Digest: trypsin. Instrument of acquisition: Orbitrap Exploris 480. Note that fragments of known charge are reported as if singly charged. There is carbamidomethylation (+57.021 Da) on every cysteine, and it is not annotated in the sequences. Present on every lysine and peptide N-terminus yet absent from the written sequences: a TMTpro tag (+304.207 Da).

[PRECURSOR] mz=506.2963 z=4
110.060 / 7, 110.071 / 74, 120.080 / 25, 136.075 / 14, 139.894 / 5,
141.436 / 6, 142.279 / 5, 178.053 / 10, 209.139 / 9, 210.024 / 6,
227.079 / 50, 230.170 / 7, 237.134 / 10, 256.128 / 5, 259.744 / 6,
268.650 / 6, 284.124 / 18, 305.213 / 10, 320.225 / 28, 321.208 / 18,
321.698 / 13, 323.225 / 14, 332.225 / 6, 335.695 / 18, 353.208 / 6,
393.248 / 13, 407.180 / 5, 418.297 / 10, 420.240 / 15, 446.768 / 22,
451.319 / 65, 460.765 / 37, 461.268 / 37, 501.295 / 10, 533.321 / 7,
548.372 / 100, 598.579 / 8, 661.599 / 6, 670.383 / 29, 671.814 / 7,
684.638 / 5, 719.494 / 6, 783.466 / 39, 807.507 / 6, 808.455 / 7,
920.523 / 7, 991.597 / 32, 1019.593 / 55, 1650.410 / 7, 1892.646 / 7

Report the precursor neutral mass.
2021.156 Da, where the mass equals 4 times (m/z − 1.00728).

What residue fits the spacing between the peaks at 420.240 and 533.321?
The gap amounts to 113.081; the matching residue is leucine or isoleucine (L/I) at residue mass 113.084.

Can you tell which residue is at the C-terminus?
The residue is lysine (K).

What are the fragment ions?
110.071 = Imm-H; 209.139 = int(HV-CO); 237.134 = int(HV); 284.124 = int(PEG); 305.213 = intact tag; 335.695 = b3²⁺; 420.240 = b1; 451.319 = y1; 460.765 = b5²⁺; 461.268 = b5²⁺ M+1; 501.295 = b6-H2O²⁺; 533.321 = b2; 548.372 = y2; 670.383 = b3; 783.466 = b4; 920.523 = b5; 991.597 = a6; 1019.593 = b6

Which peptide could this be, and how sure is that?
DIHIHVPEGATPK
Certainty: 0.99
Runners-up: none